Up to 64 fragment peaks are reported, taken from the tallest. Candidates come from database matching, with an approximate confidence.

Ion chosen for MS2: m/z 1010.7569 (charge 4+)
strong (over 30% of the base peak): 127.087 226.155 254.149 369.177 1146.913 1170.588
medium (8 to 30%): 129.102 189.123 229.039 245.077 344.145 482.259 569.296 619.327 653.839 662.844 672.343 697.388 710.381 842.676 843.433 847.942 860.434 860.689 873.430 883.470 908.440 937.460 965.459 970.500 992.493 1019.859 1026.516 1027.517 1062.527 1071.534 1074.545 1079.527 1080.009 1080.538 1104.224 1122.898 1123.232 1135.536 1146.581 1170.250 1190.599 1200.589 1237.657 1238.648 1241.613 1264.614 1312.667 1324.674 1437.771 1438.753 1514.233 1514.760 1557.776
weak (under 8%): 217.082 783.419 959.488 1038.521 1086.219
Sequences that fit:
1. (cam)-PVDLSKWSGPLSLQEVDEQPQHPLHVTYAGAAVDELG: favoured, 75%
2. something else: outside chance, 25%
Measured neutral mass: 4038.998 Da
Annotation: 189.123 (y2 +LG); 965.459 (y10); 254.149 (b2 +(cam)-PV); 369.177 (b3 +D); 482.259 (b4 +L); 569.296 (b5 +S); 697.388 (b6 +K); 883.470 (b7 +W); 970.500 (b8 +S); 1027.517 (b9 +G); 1237.657 (b11 +PL); 619.327 (b11^2); 1324.674 (b12 +S); 662.844 (b12^2); 1437.771 (b13 +L); 783.419 (b14^2 +Q); 847.942 (b15^2 +E); 1264.614 (b22^2); 1122.898 (b30^3); 1146.581 (b31^3 +A); 1170.250 (b32^3 +A); 1241.613 (b34^3 +VD); 653.839 (b12-H2O^2); 710.381 (b13-H2O^2); 1074.545 (b19-H2O^2); 127.087 (a1); 226.155 (a2); 217.082 (internal-DE-CO); 245.077 (internal-DE); 344.145 (internal-EVD); 1123.232 (b30^3 isotope); 1146.913 (b31^3 isotope); 1170.588 (b32^3 isotope)

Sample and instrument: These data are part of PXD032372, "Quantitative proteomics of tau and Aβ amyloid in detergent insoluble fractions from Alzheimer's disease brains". Species sampled: Homo sapiens. Sarkosyl-insoluble pellets from frontal cortex of Alzheimer's disease brains were analysed by quantitative proteomics to measure amyloid-beta and tau peptides and their modifications. All runs are from AD brains; there is no control group. Experimental condition: material: frontal cortex; clinical group: Alzheimer's disease. Proteins were cut into peptides with Lys-N. Acquisition details: instrument Orbitrap Eclipse, fragmentation HCD.